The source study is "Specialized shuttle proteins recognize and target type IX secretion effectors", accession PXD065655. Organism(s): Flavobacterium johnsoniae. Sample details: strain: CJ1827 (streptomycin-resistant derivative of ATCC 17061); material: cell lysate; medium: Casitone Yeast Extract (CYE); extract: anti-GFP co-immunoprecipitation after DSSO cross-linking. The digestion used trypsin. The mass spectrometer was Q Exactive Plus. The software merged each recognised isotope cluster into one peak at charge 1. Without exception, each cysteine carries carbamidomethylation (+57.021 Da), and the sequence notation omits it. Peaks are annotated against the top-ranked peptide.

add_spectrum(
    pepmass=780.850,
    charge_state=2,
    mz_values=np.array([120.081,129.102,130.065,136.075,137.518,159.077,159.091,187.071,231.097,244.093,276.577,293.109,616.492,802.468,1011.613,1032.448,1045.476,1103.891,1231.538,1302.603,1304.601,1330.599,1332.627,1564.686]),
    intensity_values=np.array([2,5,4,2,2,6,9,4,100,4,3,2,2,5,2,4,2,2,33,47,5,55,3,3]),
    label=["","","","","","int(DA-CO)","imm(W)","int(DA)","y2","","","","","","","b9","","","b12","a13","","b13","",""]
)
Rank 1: WSVSGDREDAAGVPD (toss-up)